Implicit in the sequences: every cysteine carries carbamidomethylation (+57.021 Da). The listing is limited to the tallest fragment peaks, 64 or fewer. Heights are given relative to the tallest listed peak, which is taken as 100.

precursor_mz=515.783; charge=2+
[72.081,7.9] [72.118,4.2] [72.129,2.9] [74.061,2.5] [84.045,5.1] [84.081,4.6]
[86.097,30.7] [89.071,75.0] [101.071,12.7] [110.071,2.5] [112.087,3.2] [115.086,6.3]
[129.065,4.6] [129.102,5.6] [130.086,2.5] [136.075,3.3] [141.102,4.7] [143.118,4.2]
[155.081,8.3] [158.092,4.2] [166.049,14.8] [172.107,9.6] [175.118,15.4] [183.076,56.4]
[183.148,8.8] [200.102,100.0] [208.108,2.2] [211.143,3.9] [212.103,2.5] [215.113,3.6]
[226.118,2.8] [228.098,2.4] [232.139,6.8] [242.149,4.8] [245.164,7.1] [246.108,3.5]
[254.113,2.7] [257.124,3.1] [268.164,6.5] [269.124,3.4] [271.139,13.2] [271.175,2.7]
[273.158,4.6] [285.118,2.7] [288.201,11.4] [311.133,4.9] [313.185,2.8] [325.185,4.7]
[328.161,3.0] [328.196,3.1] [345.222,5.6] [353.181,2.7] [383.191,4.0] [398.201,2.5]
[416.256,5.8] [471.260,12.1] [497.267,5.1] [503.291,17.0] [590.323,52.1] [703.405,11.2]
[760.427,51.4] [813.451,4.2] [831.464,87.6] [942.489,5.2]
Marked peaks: 175.12 [y1], 232.14 [y2], 345.22 [y3], 416.26 [y4], 503.29 [y5], 590.32 [y6], 703.41 [y7], 760.43 [y8], 831.46 [y9], 200.10 [b2], 271.14 [b3], 328.16 [b4], 158.09 [y1-NH3], 215.11 [y2-NH3], 328.20 [y3-NH3], 813.45 [y9-H2O], 942.49 [y10-NH3], 471.26 [y10-H2O(2+)], 183.08 [b2-NH3], 254.11 [b3-NH3], 311.13 [b4-NH3], 172.11 [a2], 129.07 [AG internal], 228.10 [SSA-H2O internal], 242.15 [AGL internal], 246.11 [SSA internal], 257.12 [QAG internal], 84.05 [imm(Q-NH3)], 86.10 [imm(L/I)], 101.07 [imm(Q)], 112.09 [imm(R-NH3)]
Putative peptide: AQAGLSSALGR
Match confidence: 99%
Next best: none found
Formula: C42H75N15O15; Calculated monoisotopic mass: 1029.5567 Da; Share of listed intensity explained: 70%; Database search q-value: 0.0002; Protein: LemA family protein (NITMOv2_4640, A0A0K2GJ93); Residues: 103-113; Organism: Nitrospira moscoviensis; Order not shown by the fragments: A1-Q2

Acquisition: The biological source of the sample is Nitrospira moscoviensis. The sample: run type: fraction series; strain: M-1; genome: NZ_CP011801.1; material: cells; medium: NOB mineral salts medium with nitrite; setting: membrane bioreactor, steady state; extract: soluble protein fraction, high pH reversed-phase fractionated; fraction: high pH fraction 3. Protease: trypsin. The instrument was Q Exactive.